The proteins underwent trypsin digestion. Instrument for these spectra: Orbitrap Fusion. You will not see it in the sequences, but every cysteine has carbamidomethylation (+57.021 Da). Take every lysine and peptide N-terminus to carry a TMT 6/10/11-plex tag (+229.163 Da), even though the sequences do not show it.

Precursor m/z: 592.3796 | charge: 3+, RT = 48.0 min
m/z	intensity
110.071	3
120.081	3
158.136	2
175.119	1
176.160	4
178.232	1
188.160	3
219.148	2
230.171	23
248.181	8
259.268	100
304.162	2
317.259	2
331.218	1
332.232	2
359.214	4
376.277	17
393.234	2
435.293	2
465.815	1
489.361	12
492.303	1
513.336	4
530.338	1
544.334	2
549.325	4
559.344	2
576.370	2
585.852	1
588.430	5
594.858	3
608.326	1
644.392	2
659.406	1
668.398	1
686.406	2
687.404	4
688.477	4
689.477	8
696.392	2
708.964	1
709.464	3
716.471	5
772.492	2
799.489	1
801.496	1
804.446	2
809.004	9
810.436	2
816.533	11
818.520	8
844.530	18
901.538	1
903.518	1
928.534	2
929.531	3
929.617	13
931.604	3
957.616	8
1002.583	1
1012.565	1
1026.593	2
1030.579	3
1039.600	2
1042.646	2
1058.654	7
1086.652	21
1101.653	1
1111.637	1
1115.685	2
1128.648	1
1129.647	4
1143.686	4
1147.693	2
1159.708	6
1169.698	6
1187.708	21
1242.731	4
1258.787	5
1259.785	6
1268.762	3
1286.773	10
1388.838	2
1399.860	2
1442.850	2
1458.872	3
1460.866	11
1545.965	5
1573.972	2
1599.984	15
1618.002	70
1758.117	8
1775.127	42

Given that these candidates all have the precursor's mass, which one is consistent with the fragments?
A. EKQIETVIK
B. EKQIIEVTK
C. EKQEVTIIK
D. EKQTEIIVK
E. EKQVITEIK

The answer is A. Match counts for b and y ions: 16 for A, 10 for B, 10 for C, 10 for D and 10 for E.

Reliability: confident, 99%
Assignments: cleaved tag (230.171), a1 (331.218), b1 (359.214), y1 (376.277), y2 (489.361), y7++ (530.338), y3 (588.430), a2 (688.477), y4 (689.477), y8++ (708.964), b2 (716.471), y5-NH3 (801.496), a3 (816.533), y5 (818.520), b3 (844.530), a4 (929.617), y6 (931.604), b4 (957.616), y7-NH3 (1042.646), b5 (1086.652), a6 (1159.708), b6-H2O (1169.698), b6 (1187.708), a7 (1258.787), a7 iso1 (1259.785), b7-H2O (1268.762), b7 (1286.773), b8 (1399.860), p (1775.127)